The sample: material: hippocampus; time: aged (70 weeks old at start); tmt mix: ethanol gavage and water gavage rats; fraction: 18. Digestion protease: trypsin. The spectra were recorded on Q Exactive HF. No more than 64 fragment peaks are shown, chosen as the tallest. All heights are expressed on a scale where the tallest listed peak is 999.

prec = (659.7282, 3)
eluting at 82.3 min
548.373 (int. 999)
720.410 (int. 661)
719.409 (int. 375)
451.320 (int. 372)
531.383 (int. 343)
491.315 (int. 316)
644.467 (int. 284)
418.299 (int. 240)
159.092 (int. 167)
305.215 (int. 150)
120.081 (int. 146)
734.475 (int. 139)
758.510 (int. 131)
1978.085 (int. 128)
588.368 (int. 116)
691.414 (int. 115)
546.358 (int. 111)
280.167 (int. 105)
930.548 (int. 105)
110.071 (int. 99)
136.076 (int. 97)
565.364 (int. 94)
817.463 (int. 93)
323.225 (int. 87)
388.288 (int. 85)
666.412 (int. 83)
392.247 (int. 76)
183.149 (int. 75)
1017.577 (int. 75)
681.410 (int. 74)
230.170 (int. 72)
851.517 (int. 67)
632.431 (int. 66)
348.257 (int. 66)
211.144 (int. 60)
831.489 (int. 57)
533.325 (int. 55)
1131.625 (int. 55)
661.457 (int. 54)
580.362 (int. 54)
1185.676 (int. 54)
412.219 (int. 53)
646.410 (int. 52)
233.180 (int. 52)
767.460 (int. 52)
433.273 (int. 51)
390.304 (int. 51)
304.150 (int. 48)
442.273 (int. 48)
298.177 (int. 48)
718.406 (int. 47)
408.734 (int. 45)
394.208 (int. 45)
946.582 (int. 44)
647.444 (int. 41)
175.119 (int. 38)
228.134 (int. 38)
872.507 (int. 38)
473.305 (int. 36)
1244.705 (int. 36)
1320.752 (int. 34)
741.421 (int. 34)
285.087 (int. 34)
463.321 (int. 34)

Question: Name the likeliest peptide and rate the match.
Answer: [TMTpro]-SVPMPLSNISVPK[TMTpro], very strong

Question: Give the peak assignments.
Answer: int(PLS-18) at 280.167; int(PLS) at 298.177; whole tag at 305.215; b1 at 392.247; int(PLSN) at 412.219; y1 at 451.320; a2 at 463.321; b2-18 at 473.305; b2 at 491.315; y2 at 548.373; b3 at 588.368; y3 at 647.444; a4 at 691.414; b4 at 719.409; y4 at 734.475

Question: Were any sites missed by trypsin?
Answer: No, none.

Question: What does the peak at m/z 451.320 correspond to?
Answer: m/z 451.320, ion y1, the last residue (K), charge 1+.

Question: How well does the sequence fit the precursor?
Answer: The error is +0.1 ppm relative to the theoretical m/z of 659.7281.

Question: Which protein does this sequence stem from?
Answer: Glucocorticoid-induced transcript 1 protein (Glcci1, A0A0G2JU60), residues 264 to 276.